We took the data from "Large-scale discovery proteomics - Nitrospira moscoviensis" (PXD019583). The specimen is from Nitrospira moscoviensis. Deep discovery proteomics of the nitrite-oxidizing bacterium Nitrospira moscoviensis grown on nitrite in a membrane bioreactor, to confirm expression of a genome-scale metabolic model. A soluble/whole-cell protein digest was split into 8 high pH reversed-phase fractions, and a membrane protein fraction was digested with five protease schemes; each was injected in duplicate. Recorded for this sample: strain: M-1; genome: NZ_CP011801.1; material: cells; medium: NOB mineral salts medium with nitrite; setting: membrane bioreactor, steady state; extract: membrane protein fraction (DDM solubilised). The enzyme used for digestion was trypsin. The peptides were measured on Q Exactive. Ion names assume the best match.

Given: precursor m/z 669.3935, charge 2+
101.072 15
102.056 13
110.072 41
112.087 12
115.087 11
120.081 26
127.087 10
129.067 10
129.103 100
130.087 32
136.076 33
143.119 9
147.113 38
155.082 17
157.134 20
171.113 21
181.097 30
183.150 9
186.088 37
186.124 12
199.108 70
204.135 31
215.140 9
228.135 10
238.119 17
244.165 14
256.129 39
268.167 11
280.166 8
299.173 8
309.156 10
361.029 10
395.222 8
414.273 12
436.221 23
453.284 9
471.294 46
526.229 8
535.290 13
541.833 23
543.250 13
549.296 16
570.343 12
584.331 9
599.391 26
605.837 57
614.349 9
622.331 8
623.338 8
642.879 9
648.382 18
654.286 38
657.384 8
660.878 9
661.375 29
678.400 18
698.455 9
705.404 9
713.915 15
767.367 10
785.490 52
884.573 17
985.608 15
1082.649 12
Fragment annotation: 147.113 -> y1, 204.135 -> y2, 414.273 -> y4, 471.294 -> y5, 599.391 -> y6, 698.455 -> y7, 785.490 -> y8, 985.608 -> y10, 541.833 -> y11^2+, 570.343 -> y12^2+, 199.108 -> b2, 256.129 -> b3, 129.103 -> y1-H2O, 130.087 -> y1-NH3, 186.124 -> y2-H2O, 181.097 -> b2-H2O, 238.119 -> b3-H2O, 436.221 -> b5-H2O, 535.290 -> b6-H2O, 171.113 -> a2, 228.135 -> a3, 660.878 -> parent-NH3^2+, 101.072 -> internal-AG-CO, 127.087 -> internal-GP-CO, 129.067 -> internal-AG, 155.082 -> internal-GP, 268.167 -> internal-GPL
Putative IDs:
1. [Formyl]-VAGPTVSVKGPLGK [fair]